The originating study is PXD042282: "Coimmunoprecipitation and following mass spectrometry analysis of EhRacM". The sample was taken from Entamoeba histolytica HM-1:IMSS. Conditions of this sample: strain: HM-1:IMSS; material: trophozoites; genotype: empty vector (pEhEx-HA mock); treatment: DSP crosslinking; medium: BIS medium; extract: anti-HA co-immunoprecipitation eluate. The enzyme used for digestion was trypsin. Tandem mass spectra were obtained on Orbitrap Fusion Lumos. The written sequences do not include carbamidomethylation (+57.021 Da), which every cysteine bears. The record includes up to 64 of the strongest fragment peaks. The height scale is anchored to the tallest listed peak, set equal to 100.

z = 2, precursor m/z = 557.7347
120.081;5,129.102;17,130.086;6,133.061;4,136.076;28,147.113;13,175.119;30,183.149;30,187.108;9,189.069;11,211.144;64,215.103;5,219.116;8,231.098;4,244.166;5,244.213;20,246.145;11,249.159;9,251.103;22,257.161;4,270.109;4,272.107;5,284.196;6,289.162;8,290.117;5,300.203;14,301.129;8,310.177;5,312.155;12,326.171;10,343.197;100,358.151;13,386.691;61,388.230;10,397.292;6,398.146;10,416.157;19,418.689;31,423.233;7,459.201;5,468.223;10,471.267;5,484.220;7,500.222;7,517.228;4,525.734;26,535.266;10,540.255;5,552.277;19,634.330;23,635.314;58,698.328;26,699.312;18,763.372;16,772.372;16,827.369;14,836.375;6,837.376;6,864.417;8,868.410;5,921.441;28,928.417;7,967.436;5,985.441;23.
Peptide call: DYHM[Oxidation]EFTR (prob. 0.99)
Mods: oxidation on M4
Calculated mass: 1113.4549 Da
Mass error: -0.1 ppm
Explained intensity: 38%
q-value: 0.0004
Protein match: Heat shock protein 70, putative (EHI_197860, C4M8K8)
Measured neutral mass: 1113.455 Da
Order not fixed by the main ion series: F6-T7
Peak labels: immonium F 120.08 | immonium Y 136.08 | y_1 175.12 | a_2 251.10 | y_6-CH4SO^2+ 386.69 | b_3-H2O 398.15 | b_3 416.16 | y_6^2+ 418.69 | y_3 423.23 | y_7-CH4SO^2+ 468.22 | y_7^2+ 500.22 | precursor-CH4SO^2+ 525.73 | y_4 552.28 | y_5-CH4SO 635.31 | y_5 699.31 | y_6-CH4SO 772.37 | y_6 836.38 | y_6 13C 837.38